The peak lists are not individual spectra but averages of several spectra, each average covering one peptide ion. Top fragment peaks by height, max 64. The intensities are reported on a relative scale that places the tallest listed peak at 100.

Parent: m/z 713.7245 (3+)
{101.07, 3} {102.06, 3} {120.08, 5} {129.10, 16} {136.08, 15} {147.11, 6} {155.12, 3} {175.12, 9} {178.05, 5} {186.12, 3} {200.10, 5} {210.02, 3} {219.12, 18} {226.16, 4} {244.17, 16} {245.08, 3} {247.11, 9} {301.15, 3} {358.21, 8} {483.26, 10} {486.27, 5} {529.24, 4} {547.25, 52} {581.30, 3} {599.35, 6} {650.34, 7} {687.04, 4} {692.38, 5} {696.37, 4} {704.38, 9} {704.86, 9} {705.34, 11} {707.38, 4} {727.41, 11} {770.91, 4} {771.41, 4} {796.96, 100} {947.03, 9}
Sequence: M(ox)VGKDPRSDIALIQIQNPK (prob. 99%)
Source protein: Periplasmic serine endoprotease DegP (degP, P0C0V0) | Organism: Escherichia coli
Assignments:
- 147.11: y1
- 244.17: y2
- 358.21: y3
- 486.27: y4
- 599.35: y5
- 727.41: y6
- 796.96: y14²⁺
- 947.03: y17²⁺
- 247.11: b2
- 547.25: b5
- 650.34: b12²⁺
- 770.91: b14²⁺
- 129.10: y1-H2O
- 226.16: y2-H2O
- 483.26: b5-CH4SO
- 529.24: b5-H2O
- 219.12: a2
- 692.38: prec-CH4SO³⁺
- 186.12: internal GK
- 301.15: internal GKD
- 101.07: immonium Q
- 771.41: b14²⁺ M+1

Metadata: The sample originates from Escherichia coli. Precursors were fragmented using HCD.